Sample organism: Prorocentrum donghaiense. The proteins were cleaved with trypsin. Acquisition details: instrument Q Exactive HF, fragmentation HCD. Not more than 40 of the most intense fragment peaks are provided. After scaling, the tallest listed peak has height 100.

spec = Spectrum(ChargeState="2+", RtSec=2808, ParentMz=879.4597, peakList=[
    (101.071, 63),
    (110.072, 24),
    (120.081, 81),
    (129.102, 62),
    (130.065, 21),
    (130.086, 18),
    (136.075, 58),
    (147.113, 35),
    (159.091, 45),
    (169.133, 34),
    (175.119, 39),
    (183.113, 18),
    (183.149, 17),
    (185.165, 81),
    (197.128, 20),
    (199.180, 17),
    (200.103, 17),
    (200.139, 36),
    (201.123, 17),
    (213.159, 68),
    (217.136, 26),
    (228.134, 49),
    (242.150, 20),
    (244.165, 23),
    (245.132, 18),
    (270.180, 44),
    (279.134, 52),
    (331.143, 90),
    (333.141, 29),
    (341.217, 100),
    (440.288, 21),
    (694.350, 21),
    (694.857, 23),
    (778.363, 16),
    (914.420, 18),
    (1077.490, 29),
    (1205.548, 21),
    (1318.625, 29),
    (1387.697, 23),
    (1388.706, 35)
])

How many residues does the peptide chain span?
Peptide length = 14 residues.

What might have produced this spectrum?
LVQVLQYENFEFTK
Conf.: high, 99%
Not ruled out: none found

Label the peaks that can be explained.
341.22 [b3], 120.08 [imm. F], 185.17 [a2], 213.16 [b2], 101.07 [imm. Q], 129.10 [y1-H2O], 136.08 [imm. Y], 147.11 [y1], 1077.49 [y8], 1318.63 [y10], 1205.55 [y9], 440.29 [b4], 130.09 [y1-NH3], 914.42 [y7]

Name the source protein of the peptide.
Uncharacterized protein (PCOR1329_LOCUS83561, A0ABN9YCA1, Prorocentrum cordatum), residues 324 to 337.